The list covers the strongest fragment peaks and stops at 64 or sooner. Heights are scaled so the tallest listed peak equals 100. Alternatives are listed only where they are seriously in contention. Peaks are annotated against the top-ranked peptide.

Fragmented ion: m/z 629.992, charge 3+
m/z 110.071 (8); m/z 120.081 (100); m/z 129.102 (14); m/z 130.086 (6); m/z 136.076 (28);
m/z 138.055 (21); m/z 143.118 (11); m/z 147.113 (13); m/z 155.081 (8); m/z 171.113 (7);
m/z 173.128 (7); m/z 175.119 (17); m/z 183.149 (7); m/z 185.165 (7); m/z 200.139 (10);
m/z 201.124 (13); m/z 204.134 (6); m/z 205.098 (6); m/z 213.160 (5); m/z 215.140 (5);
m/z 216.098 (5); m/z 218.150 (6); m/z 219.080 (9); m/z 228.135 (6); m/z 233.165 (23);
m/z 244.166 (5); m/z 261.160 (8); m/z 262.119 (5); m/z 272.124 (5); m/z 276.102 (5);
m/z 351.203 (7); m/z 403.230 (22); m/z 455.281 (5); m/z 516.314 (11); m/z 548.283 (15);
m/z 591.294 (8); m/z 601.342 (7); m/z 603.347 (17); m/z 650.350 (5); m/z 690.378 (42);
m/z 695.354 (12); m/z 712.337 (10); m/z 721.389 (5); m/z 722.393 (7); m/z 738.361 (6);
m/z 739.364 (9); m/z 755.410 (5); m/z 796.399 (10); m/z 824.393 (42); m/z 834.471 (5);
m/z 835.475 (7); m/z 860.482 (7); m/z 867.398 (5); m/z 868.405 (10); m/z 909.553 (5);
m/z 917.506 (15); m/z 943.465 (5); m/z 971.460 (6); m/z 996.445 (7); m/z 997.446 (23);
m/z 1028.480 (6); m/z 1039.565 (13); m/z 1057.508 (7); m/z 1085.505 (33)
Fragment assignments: 120.08 imm(F), 824.39 b(6), 690.38 y(7), 1085.51 b(9), 136.08 imm(Y), 403.23 y(4), 603.35 y(6), 548.28 b(4), 917.51 y(10), 129.10 y(1)-H2O, 147.11 y(1), 201.12 y(2)-NH3, 695.35 b(5), 143.12 internal-GL-CO, 516.31 y(5), 200.14 y(2)-H2O, 796.40 a(6), 171.11 internal-GL, 1057.51 a(9), 860.48 y(9), 228.14 internal-GGL, 130.09 y(1)-NH3, 218.15 y(2), 1028.48 b(8), 971.46 b(7), 205.10 internal-FG, 943.47 a(7), 262.12 internal-FGG
Proposed sequence: IRYDFEFGGLSSLGQAK
Assignment confidence: confident, 99%
Could also be: none close
PTMs: none; Calculated mass: 1886.9527 Da; Explained intensity: 61%; Cleavages seen: 12 of 16; From protein: Anthranilate synthase (GQ588_07245, A0A857DHQ5); Residues: 202-218; Precursor neutral mass: 1886.954 Da; Order not shown by the fragments: I1-D4, G14-Q15

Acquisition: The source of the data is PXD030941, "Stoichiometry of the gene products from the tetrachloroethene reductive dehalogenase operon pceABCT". The sample under study is from Dehalobacter restrictus. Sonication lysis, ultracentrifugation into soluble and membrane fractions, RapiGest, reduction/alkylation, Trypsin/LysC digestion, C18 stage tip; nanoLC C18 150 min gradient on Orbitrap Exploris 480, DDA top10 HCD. Proteins were subjected to digestion with trypsin. Tandem mass spectra were obtained on Orbitrap Exploris 480 by means of HCD fragmentation.